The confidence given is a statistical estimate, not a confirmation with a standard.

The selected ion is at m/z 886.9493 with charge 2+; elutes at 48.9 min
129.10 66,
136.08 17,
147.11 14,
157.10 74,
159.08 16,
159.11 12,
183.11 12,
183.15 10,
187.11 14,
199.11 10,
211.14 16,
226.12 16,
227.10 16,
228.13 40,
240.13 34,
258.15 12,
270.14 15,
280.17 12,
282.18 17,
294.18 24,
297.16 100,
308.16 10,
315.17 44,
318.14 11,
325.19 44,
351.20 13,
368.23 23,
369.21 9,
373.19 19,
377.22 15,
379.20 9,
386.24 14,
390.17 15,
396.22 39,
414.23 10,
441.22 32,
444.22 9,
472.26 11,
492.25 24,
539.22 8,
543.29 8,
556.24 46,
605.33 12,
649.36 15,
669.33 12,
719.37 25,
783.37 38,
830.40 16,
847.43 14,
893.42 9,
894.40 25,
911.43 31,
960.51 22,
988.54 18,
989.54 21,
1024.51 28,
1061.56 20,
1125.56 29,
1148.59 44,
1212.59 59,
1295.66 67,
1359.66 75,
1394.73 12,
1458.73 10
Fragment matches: {"y1": 147.11, "y2": 294.18, "y3": 441.22, "y4": 556.24, "y5": 669.33, "y6": 783.37, "y7": 911.43, "y8": 1024.51, "y9": 1125.56, "y10": 1212.59, "y11": 1359.66, "y12": 1458.73, "b2": 157.10, "b3": 228.13, "b4": 315.17, "b5": 414.23, "y3-CH4SO": 377.22, "y4-CH4SO": 492.25, "y4-NH3": 539.22, "y5-CH4SO": 605.33, "y6-CH4SO": 719.37, "y7-CH4SO": 847.43, "y7-H2O": 893.42, "y7-NH3": 894.40, "y8-CH4SO": 960.51, "y9-CH4SO": 1061.56, "y10-CH4SO": 1148.59, "y11-CH4SO": 1295.66, "y12-CH4SO": 1394.73, "b4-H2O": 297.16, "b5-H2O": 396.22, "b6-H2O": 543.29, "a2": 129.10, "a5": 386.24, "AS internal": 159.08, "SV-CO internal": 159.11, "SV internal": 187.11, "VAS-H2O internal": 240.13, "VAS internal": 258.15}
Best hit: GVASVFSTLQNIDM(ox)FK, 0.99
Modified residues: oxidation on M14 | Molecular formula: C79H125N19O25S | Calculated monoisotopic mass: 1771.8815 Da | Share of listed intensity explained: 75% | Bond coverage: 14 of 15 | Protein: Uncharacterized protein (Cthe_2869, A3DJD8) | Residues: 4-19 | Taxon: Acetivibrio thermocellus

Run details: Enzymatic digestion was performed using trypsin. Instrument and fragmentation method: Q Exactive, HCD.